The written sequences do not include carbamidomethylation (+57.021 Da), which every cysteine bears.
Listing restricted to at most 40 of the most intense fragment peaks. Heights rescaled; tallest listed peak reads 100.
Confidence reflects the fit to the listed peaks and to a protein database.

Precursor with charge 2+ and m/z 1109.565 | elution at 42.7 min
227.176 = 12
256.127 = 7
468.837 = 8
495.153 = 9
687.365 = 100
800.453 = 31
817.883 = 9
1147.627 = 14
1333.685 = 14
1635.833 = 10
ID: LLVDNNSEGEYAIIPASVADK [90%]
Backbone bonds with an ion: 5 of 20 | Neutral mass: 2217.115 Da | Order taken from the database: V3-E8, G9-E10, Y11-I13, P15-K21
Labelled peaks: 687.365 y7 | 800.453 y8 | 1147.627 y11 | 1333.685 y13 | 227.176 b2 | 256.127 int(PAS)

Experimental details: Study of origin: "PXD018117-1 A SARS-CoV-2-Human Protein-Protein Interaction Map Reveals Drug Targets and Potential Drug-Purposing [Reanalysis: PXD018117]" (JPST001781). Tagged SARS-CoV-2 proteins expressed in human cells, affinity purified with interacting host proteins, digested and analysed by LC-MS/MS on a Q Exactive Plus; results processed with MaxQuant. The protease used was trypsin. The instrument in this experiment was Q Exactive Plus.